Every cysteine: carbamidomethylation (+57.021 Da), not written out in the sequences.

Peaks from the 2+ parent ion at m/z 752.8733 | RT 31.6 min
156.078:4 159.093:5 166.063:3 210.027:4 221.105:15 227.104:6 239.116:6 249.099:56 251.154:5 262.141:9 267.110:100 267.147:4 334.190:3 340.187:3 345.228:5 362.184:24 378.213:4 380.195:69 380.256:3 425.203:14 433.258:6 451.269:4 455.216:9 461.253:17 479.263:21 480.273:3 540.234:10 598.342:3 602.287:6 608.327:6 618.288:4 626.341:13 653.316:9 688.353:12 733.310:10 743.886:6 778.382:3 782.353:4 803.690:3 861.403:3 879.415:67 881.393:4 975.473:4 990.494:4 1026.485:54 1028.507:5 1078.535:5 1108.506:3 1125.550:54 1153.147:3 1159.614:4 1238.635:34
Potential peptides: {"EHIVFPEIDYDK": 0.99}
Precursor error: +5.0 ppm | Intensity explained: 83% | Protein: Large ribosomal subunit protein uL5 (rplE, A0ABX6EKJ4) | Position in protein: 195-206 | Species: Methylocystis rosea | Neutral mass: 1503.732 Da
Labelled peaks: [(227.104, "int. PE"), (239.116, "a2"), (249.099, "b2-H2O"), (251.154, "int. HI"), (262.141, "y2"), (267.110, "b2"), (340.187, "int. PEI"), (362.184, "b3-H2O"), (380.195, "b3"), (425.203, "y3"), (451.269, "a4"), (455.216, "int. PEID"), (461.253, "b4-H2O"), (479.263, "b4"), (540.234, "y4"), (608.327, "b5-H2O"), (653.316, "y5"), (688.353, "y11++"), (733.310, "int. PEIDYD"), (782.353, "y6"), (861.403, "y7-H2O"), (879.415, "y7"), (1026.485, "y8"), (1125.550, "y9"), (1238.635, "y10")]

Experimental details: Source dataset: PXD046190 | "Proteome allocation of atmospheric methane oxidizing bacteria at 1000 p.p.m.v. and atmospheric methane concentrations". The study's record names Methylocystis rosea SV97 and Methylocapsa palsarum. Sample conditions: strain: MG08; material: cells from filter culture. The digestion used trypsin. Recorded with HCD fragmentation (instrument: Orbitrap Exploris 480).